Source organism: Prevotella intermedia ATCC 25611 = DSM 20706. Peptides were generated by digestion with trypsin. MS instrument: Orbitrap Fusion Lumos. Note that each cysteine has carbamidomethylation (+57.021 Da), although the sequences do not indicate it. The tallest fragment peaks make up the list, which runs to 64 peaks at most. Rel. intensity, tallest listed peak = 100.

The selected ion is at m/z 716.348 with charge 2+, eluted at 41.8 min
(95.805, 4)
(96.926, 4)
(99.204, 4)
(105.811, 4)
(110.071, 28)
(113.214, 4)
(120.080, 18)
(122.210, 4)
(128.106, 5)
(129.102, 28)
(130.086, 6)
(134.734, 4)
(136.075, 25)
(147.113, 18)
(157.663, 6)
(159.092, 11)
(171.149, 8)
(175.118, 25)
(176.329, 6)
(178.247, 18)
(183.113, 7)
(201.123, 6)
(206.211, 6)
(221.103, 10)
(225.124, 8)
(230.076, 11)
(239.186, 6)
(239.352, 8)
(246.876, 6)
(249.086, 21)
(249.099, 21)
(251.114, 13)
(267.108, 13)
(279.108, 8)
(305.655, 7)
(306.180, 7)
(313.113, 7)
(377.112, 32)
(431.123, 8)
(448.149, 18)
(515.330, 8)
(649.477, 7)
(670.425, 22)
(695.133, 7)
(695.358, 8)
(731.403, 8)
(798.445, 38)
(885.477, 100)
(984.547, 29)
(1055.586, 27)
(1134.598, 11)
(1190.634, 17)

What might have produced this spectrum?
DNM[Oxidation]AVSPADLVQR - 99%

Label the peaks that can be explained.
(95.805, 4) [unknown]
(96.926, 4) [unknown]
(99.204, 4) [unknown]
(105.811, 4) [unknown]
(110.071, 28) [unknown]
(113.214, 4) [unknown]
(120.080, 18) [unknown]
(122.210, 4) [unknown]
(128.106, 5) [unknown]
(129.102, 28) [unknown]
(130.086, 6) [unknown]
(134.734, 4) [unknown]
(136.075, 25) [unknown]
(147.113, 18) [unknown]
(157.663, 6) [unknown]
(159.092, 11) [unknown]
(171.149, 8) [unknown]
(175.118, 25) [y1]
(176.329, 6) [unknown]
(178.247, 18) [unknown]
(183.113, 7) [unknown]
(201.123, 6) [unknown]
(206.211, 6) [unknown]
(221.103, 10) [unknown]
(225.124, 8) [unknown]
(230.076, 11) [b2]
(239.186, 6) [unknown]
(239.352, 8) [unknown]
(246.876, 6) [unknown]
(249.086, 21) [unknown]
(249.099, 21) [unknown]
(251.114, 13) [unknown]
(267.108, 13) [unknown]
(279.108, 8) [unknown]
(305.655, 7) [unknown]
(306.180, 7) [unknown]
(313.113, 7) [b3-CH4SO]
(377.112, 32) [b3]
(431.123, 8) [b4-NH3]
(448.149, 18) [b4]
(515.330, 8) [y4]
(649.477, 7) [unknown]
(670.425, 22) [unknown]
(695.133, 7) [unknown]
(695.358, 8) [unknown]
(731.403, 8) [unknown]
(798.445, 38) [y7]
(885.477, 100) [y8]
(984.547, 29) [y9]
(1055.586, 27) [y10]
(1134.598, 11) [unknown]
(1190.634, 17) [unknown]

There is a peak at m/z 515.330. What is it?
That's y4 at m/z 515.330, in other words the last 4 residues (LVQR), charge 1+.

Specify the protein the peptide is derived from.
Protein translocase subunit SecA (secA, A0A0T7APW0), residues 280 to 292.

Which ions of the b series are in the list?
b2, b3 and b4.

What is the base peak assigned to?
The signal at m/z 885.477 corresponds to y8, namely the last 8 residues (SPADLVQR), charge 1+.